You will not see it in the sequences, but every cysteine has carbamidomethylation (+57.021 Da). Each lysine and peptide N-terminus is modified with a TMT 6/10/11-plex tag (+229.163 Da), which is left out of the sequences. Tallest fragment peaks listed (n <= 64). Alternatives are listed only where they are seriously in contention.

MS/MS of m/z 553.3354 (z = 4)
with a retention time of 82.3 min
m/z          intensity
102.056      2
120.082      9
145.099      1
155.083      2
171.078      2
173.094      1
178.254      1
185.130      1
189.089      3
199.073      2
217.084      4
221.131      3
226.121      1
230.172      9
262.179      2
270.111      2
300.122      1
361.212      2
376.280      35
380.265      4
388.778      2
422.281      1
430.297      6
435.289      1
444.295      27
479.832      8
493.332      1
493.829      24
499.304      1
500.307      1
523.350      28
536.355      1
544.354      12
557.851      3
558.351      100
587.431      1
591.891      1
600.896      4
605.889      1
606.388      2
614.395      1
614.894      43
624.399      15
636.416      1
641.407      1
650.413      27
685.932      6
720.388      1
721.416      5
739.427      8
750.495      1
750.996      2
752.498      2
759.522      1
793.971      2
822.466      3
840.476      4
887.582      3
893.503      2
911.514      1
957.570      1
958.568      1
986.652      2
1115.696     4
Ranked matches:
* KATQVELAATDTFK 0.99
Modifications: only the fixed ones; Molecular formula: C91[13C]12H171N20[15N]3O29; Theoretical neutral mass: 2209.2927 Da; Matched intensity: 86%; Cleavages seen: 12 of 13; Protein match: Phosphate propanoyltransferase (Dhaf_4034, B8FT28); Order taken from the database: A2-T3
Labelled peaks: 376.280 y1 | 523.350 y2 | 262.179 y2^2+ | 624.399 y3 | 739.427 y4 | 840.476 y5 | 911.514 y6 | 587.431 b1 | 759.522 b3 | 380.265 b3^2+ | 887.582 b4 | 444.295 b4^2+ | 986.652 b5 | 493.829 b5^2+ | 1115.696 b6 | 558.351 b6^2+ | 614.894 b7^2+ | 650.413 b8^2+ | 685.932 b9^2+ | 793.971 b11^2+ | 606.388 y3-H2O | 721.416 y4-H2O | 361.212 y4-H2O^2+ | 822.466 y5-H2O | 893.503 y6-H2O | 435.289 b4-H2O^2+ | 605.889 b7-H2O^2+ | 641.407 b8-H2O^2+ | 145.099 int(AT-CO) | 155.083 int(AT-H2O) | 173.094 int(AT) | 185.130 int(LA) | 189.089 int(TD-CO) | 199.073 int(TD-H2O) | 217.084 int(TD) | 102.056 E immonium | 120.082 F immonium | 230.172 tag ion

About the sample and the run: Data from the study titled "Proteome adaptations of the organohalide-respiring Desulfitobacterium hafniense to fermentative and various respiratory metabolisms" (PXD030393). This sample is of Desulfitobacterium hafniense DCB-2 origin. The sample: strain: DCB-2; material: cells; extract: OFF-Gel peptide fraction; fraction: 07. Proteins were proteolysed with trypsin. Fragment spectra were generated by HCD and measured on Orbitrap Fusion Lumos.